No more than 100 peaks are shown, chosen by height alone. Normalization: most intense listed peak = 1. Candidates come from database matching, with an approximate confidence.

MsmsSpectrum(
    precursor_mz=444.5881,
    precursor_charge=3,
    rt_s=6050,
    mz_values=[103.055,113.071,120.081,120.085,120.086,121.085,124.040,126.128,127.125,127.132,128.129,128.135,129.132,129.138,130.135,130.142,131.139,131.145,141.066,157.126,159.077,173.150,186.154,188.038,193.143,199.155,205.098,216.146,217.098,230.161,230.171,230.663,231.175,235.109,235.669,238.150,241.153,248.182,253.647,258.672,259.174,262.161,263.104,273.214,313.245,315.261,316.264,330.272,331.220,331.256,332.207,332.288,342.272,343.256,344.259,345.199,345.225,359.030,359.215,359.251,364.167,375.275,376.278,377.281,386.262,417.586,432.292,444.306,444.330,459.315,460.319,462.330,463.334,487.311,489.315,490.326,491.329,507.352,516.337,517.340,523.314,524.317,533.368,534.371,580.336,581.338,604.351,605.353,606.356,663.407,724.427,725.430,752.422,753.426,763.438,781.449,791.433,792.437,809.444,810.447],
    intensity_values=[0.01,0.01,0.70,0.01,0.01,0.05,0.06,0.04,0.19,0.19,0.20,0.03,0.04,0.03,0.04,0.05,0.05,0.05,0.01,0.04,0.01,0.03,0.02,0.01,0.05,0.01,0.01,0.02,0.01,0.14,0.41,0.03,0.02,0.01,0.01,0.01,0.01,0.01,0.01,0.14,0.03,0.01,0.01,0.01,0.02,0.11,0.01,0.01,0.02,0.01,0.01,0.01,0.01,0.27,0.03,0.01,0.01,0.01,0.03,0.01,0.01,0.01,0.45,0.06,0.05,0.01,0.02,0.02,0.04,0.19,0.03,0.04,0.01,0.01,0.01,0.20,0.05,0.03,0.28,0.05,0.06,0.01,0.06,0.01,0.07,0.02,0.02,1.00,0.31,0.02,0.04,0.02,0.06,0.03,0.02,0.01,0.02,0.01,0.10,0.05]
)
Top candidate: [TMT6plex]-LFDFGM[Oxidation]K[TMT6plex]
Estimated confidence: 0.99
Modifications: a TMT 6/10/11-plex tag on the N-terminus, oxidation on M6 and a TMT 6/10/11-plex tag on K7 | Elemental formula: C57[13C]8H100N10[15N]2O15S | Matched intensity: 85% | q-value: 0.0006 | Species: Desulfitobacterium hafniense | Observed mass: 1330.742 Da | Stretches of unproven order: none
Explained peaks:
| m/z | ion |
|---|---|
| 376.278 | y1 |
| 523.314 | y2 |
| 262.161 | y2(2+) |
| 580.336 | y3 |
| 343.256 | b1 |
| 490.326 | b2 |
| 605.353 | b3 |
| 752.422 | b4 |
| 809.444 | b5 |
| 359.251 | y1-NH3 |
| 459.315 | y2-CH4SO |
| 230.161 | y2-CH4SO(2+) |
| 253.647 | y2-NH3(2+) |
| 516.337 | y3-CH4SO |
| 663.407 | y4-CH4SO |
| 791.433 | b5-H2O |
| 315.261 | a1 |
| 462.330 | a2 |
| 724.427 | a4 |
| 781.449 | a5 |
| 205.098 | int. FG |
| 235.109 | int. FD-CO |
| 263.104 | int. FD |
| 120.081 | imm(F) |
| 230.171 | tag ion |
| 126.128 | reporter ion |
| 127.125 | reporter ion |
| 127.132 | reporter ion |
| 128.129 | reporter ion |
| 128.135 | reporter ion |
| 129.132 | reporter ion |
| 129.138 | reporter ion |
| 130.135 | reporter ion |
| 130.142 | reporter ion |
| 131.139 | reporter ion |
| 131.145 | reporter ion |
| 121.085 | imm(F) M+1 |
| 230.663 | y2-CH4SO(2+) M+1 |
| 231.175 | tag ion M+1 |
| 316.264 | a1 M+1 |
| 344.259 | b1 M+1 |
| 377.281 | y1 M+1 |
| 460.319 | y2-CH4SO M+1 |
| 463.334 | a2 M+1 |
| 491.329 | b2 M+1 |
| 517.340 | y3-CH4SO M+1 |
| 524.317 | y2 M+1 |
| 581.338 | y3 M+1 |
| 606.356 | b3 M+1 |
| 725.430 | a4 M+1 |
| 753.426 | b4 M+1 |
| 792.437 | b5-H2O M+1 |
| 810.447 | b5 M+1 |

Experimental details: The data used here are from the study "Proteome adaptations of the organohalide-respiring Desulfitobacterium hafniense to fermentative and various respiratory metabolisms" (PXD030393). In terms of species, the sample is from Desulfitobacterium hafniense DCB-2. Conditions of this sample: strain: DCB-2; material: cells; extract: OFF-Gel peptide fraction; fraction: 06. The protein sample was treated with trypsin for digestion. Instrument: Orbitrap Fusion Lumos; fragmentation: HCD.